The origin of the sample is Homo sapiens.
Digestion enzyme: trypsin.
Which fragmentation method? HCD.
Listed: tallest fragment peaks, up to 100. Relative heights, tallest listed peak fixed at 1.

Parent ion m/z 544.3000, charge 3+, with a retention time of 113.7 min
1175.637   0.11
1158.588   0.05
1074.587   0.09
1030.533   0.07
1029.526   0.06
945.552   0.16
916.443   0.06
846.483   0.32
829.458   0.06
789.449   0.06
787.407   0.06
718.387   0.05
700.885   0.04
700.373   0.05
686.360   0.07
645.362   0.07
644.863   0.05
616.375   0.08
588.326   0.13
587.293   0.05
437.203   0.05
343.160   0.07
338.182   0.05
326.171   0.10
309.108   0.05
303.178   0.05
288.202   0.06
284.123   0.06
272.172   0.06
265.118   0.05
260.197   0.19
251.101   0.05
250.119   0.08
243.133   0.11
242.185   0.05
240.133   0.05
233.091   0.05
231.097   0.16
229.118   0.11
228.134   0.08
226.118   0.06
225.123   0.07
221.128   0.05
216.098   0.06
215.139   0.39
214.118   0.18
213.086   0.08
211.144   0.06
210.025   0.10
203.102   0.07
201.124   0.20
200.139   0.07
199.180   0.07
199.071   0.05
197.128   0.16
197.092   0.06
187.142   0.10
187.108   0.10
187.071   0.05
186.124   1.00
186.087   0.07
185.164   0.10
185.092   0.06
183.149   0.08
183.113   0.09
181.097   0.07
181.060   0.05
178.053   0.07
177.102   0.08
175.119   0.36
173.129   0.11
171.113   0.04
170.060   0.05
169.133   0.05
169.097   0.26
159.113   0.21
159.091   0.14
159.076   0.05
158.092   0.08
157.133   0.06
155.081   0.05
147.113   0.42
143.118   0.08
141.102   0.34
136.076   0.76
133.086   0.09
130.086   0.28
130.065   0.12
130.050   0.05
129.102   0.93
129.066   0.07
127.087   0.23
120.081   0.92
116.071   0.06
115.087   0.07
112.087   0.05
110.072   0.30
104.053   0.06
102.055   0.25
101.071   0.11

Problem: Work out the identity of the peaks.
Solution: imm E = 102.055, imm R-17 = 112.087, imm F = 120.081, y1-18 = 129.102, y1-17 = 130.086, y1 = 147.113, a2 = 186.124, b2-17 = 197.092, b2 = 214.118, y2-18 = 242.185, y2 = 260.197, b3 = 343.160, y10^2 = 588.326, y11^2 = 644.863, y11^2 M+1 = 645.362, b12^2 = 686.360, y12-18^2 = 700.373, y12-17^2 = 700.885, y6 = 789.449, y7-17 = 829.458, y7 = 846.483, y8 = 945.552, y9 = 1074.587, y10 = 1175.637

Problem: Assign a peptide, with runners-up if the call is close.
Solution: NVELTEVGPRFELK - near certain

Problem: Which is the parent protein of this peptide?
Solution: U3 small nucleolar ribonucleoprotein protein IMP4 (IMP4, Q96G21), residues 241 to 254.

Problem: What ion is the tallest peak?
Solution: Identity of m/z 186.124: a2 - the first 2 residues (NV), charge 1+, minus CO.